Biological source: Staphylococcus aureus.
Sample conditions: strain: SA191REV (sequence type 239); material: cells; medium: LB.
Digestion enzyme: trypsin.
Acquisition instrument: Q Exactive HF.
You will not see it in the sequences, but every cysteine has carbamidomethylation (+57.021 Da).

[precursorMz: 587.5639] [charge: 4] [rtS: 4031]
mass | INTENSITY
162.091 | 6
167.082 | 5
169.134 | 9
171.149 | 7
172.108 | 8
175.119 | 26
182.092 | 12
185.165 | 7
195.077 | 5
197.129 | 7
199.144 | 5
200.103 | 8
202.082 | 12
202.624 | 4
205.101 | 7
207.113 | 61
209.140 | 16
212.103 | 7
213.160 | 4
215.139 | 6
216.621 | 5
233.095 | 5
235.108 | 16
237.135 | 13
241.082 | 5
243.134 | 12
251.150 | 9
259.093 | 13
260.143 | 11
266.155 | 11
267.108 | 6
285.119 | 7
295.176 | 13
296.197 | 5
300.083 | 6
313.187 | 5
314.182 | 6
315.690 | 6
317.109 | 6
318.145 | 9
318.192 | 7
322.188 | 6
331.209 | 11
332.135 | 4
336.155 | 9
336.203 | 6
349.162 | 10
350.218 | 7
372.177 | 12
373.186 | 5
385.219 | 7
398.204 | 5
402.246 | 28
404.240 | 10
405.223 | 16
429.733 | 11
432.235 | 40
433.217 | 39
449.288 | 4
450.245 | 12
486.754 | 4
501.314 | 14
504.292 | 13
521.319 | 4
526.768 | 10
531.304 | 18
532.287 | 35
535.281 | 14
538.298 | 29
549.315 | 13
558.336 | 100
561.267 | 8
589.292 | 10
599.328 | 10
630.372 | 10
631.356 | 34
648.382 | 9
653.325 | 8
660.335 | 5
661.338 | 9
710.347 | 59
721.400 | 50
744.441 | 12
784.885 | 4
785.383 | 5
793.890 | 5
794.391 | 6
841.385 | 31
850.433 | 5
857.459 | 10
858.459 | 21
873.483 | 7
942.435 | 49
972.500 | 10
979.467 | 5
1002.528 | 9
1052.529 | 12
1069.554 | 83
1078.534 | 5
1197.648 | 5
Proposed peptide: QAIHVVIEEMKPNHYGVAGVR
Probability correct: 0.99
Also possible: none
Formula: C104H167N31O29S; Theoretical neutral mass: 2346.2267 Da; Intensity explained: 66%; Bonds covered: 16 of 20; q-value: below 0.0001; Source protein: Probable tautomerase SAV1363 (SAV1363, P67526); Location: 37-57; Order not shown by the fragments: Q1-A2, E8-M10, G19-V20
Labelled peaks: int(VV-CO) = 171.149, a2 = 172.108, y1 = 175.119, b2-H2O = 182.092, int(VI-CO) = 185.165, int(VV) = 199.144, b2 = 200.103, int(HV-CO) = 209.140, int(PN) = 212.103, int(VI) = 213.160, int(IE-CO) = 215.139, b4-H2O^2 = 216.621, int(HV) = 237.135, int(EE-H2O) = 241.082, int(IE) = 243.134, int(IH) = 251.150, int(EE) = 259.093, int(MK) = 260.143, b5-H2O^2 = 266.155, b3-H2O = 295.176, b3 = 313.187, y3-NH3 = 314.182, b6-H2O^2 = 315.690, int(AIH) = 322.188, y3 = 331.209, int(HVV) = 336.203, int(PNH) = 349.162, int(IHV) = 350.218, int(IEE) = 372.177, y4-NH3 = 385.219, y4 = 402.246, y8^2 = 429.733, b4-H2O = 432.235, b4-NH3 = 433.217, int(IHVV) = 449.288, b4 = 450.245, y9^2 = 486.754, y5 = 501.314, a5 = 521.319, y10-NH3^2 = 526.768, b5-H2O = 531.304, b5-NH3 = 532.287, y10^2 = 535.281, b5 = 549.315, y6 = 558.336, y11^2 = 599.328, b6-H2O = 630.372, b6-NH3 = 631.356, b6 = 648.382, y7 = 721.400, b7-NH3 = 744.441, y14-H2O^2 = 784.885, y14-NH3^2 = 785.383, y14^2 = 793.890, y14^2 M+1 = 794.391, y15^2 = 850.433, y8 = 858.459, b8-NH3 = 873.483, y9 = 972.500, b9-NH3 = 1002.528, y10-NH3 = 1052.529, y10 = 1069.554, y11 = 1197.648